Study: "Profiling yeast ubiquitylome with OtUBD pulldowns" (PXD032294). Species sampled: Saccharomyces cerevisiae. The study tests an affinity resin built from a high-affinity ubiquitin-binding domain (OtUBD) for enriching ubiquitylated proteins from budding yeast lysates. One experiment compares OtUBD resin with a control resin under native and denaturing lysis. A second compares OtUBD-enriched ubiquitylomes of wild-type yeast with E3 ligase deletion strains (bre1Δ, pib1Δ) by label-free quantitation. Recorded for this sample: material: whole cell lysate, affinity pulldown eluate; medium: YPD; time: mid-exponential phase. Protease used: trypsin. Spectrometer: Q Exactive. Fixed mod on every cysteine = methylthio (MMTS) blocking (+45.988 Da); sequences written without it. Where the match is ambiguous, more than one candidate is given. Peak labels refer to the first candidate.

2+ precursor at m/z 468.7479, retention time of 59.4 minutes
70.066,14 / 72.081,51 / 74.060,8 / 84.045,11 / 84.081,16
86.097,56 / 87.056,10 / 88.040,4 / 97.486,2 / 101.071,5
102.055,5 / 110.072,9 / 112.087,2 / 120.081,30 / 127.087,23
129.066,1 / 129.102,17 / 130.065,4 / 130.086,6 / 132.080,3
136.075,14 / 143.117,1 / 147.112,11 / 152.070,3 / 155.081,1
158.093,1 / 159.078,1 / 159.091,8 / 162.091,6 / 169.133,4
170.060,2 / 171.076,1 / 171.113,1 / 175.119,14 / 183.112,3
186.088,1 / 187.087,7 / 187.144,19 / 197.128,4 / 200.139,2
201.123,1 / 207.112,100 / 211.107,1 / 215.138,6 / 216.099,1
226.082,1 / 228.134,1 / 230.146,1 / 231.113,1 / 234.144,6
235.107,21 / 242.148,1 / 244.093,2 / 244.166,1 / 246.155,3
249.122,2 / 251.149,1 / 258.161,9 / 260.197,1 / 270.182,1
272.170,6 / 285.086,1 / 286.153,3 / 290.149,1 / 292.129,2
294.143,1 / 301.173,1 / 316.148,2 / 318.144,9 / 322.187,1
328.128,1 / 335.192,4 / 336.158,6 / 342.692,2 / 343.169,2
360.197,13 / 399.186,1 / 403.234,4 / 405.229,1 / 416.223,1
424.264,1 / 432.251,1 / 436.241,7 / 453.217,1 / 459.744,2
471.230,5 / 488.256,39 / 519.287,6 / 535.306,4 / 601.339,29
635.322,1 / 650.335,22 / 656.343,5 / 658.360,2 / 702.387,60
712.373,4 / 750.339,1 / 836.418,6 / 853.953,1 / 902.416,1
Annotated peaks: {"175.119": "y1", "246.155": "y2", "360.197": "y3", "488.256": "y4", "601.339": "y5", "301.173": "y5²⁺", "702.387": "y6", "235.107": "b2", "336.158": "b3", "158.093": "y1-NH3", "343.169": "y3-NH3", "471.230": "y4-NH3", "342.692": "y6-H2O²⁺", "416.223": "y7-H2O²⁺", "318.144": "b3-H2O", "207.112": "a2", "459.744": "prec-H2O²⁺", "186.088": "internal NA", "187.144": "internal TL-CO", "197.128": "internal TL-H2O", "215.138": "internal TL", "231.113": "internal FT-H2O", "242.148": "internal LQ", "249.122": "internal FT", "74.060": "immonium T", "84.045": "immonium Q-NH3", "86.097": "immonium L/I", "87.056": "immonium N", "101.071": "immonium Q", "112.087": "immonium R-NH3", "120.081": "immonium F"}
Proposed peptide: SFTLQNAR
Probability: 0.99
PTMs: none
Precursor mass error: -1.3 ppm
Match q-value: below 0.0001
Source protein: PH domain-containing protein YHR131C (YHR131C, P38835)
Organism: Saccharomyces cerevisiae
Measured neutral mass: 935.481 Da
Stretches of unproven order: S1-F2